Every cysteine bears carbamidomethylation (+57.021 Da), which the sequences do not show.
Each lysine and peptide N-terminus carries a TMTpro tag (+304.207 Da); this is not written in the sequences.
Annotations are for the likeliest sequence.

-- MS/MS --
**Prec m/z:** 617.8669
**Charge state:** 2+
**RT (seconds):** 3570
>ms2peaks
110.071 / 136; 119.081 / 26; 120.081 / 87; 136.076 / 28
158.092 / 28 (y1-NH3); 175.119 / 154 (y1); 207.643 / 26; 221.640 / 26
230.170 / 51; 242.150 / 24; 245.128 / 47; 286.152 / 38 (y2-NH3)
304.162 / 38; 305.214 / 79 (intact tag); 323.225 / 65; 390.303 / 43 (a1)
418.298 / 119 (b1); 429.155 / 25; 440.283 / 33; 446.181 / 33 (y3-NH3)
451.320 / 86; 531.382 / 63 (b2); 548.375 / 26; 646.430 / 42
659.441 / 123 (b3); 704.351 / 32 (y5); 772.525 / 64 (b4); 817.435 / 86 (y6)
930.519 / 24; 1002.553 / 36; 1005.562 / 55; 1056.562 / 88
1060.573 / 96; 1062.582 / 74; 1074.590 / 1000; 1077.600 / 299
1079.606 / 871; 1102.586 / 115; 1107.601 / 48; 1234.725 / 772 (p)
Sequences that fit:
1. LLQLCQR 90%
2. LLQICQR 10%
Mods: only the fixed ones | Molecular formula: C47[13C]7H96N14[15N]2O14S | Error: +0.3 ppm | Backbone bonds with an ion: 5 of 6 | Neutral mass: 1233.719 Da

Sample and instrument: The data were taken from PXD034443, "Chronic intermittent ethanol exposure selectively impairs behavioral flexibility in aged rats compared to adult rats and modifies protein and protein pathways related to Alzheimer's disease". Taxon: Rattus norvegicus. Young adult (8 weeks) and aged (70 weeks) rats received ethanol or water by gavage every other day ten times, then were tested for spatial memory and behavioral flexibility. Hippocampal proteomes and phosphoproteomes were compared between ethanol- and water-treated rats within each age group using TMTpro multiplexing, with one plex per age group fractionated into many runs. Peptides were generated by digestion with trypsin. Measured on Q Exactive HF.